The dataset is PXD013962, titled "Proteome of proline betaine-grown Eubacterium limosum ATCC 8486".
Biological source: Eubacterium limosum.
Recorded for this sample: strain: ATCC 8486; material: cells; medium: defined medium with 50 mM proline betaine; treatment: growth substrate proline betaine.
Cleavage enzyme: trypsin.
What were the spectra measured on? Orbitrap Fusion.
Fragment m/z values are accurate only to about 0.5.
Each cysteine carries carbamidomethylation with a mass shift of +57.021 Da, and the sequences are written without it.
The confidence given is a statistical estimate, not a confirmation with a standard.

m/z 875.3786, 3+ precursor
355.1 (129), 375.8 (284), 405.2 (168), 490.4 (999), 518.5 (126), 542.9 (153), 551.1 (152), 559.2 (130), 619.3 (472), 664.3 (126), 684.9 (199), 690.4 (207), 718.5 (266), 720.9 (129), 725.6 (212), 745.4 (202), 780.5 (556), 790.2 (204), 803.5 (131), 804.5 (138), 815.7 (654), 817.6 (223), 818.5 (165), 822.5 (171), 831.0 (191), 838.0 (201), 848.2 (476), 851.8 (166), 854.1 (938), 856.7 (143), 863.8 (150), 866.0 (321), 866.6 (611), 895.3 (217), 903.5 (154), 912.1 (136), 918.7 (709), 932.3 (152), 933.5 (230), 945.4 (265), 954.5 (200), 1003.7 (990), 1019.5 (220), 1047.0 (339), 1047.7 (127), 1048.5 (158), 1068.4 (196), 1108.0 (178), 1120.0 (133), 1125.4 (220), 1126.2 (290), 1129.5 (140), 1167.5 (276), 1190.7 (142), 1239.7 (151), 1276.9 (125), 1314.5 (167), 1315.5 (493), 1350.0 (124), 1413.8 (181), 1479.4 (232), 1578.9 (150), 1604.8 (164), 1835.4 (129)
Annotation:
ion	m/z
y4	490.4
y5	619.3
y6	718.5
y9	1047.7
y14^2	803.5
b7	817.6
b9	1019.5
b18^2	1003.7
b19^2	1068.4
b14-H2O^2	780.5
y15^2 or b15^2	854.1
y8 or b16^2	918.7
Best match: EEATEEQTTEEQTAEEAVEDVEK, probability 90%
Calculated mass: 2623.1144 Da | Error: -0.2 ppm | Matched intensity: 35% | Bonds covered: 6 of 22 | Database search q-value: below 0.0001 | From protein: Protein GrpE (grpE, A0AAC9QU23) | Taxon: Eubacterium limosum | Observed mass: 2623.114 Da